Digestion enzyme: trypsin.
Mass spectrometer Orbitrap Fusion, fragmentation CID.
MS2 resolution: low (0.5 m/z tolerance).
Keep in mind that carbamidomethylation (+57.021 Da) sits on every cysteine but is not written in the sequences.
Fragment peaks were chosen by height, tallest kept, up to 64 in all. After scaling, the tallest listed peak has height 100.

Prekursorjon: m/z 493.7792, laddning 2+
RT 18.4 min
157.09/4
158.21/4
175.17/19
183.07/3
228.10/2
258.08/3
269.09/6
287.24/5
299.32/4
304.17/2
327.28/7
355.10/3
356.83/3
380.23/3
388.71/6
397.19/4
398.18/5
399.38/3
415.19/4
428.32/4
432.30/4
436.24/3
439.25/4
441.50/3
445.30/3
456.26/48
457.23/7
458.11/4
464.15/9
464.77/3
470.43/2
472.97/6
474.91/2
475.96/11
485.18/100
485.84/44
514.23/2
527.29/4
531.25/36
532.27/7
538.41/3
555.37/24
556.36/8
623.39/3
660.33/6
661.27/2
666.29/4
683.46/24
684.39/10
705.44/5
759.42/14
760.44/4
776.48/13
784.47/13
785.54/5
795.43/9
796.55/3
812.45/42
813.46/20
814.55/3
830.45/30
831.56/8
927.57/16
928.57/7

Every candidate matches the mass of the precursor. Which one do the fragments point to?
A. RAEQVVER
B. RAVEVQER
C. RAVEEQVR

Candidate B, RAVEVQER. How many b and y ions does each candidate match? 10 for A, 14 for B and 11 for C.

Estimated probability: 0.99
Peak labels:
175.17 → y1
304.17 → y2
432.30 → y3
531.25 → y4
660.33 → y5
759.42 → y6
380.23 → y6^2
830.45 → y7
228.10 → b2
327.28 → b3
456.26 → b4
555.37 → b5
683.46 → b6
812.45 → b7
157.09 → y1-H2O
287.24 → y2-NH3
415.19 → y3-NH3
439.25 → b4-NH3
538.41 → b5-NH3
666.29 → b6-NH3
795.43 → b7-NH3
299.32 → a3
428.32 → a4
784.47 → a7
485.18 → precursor-H2O^2
457.23 → b4 M+1
532.27 → y4 M+1
556.36 → b5 M+1
661.27 → y5 M+1
684.39 → b6 M+1
760.44 → y6 M+1
796.55 → b7-NH3 M+1
831.56 → y7 M+1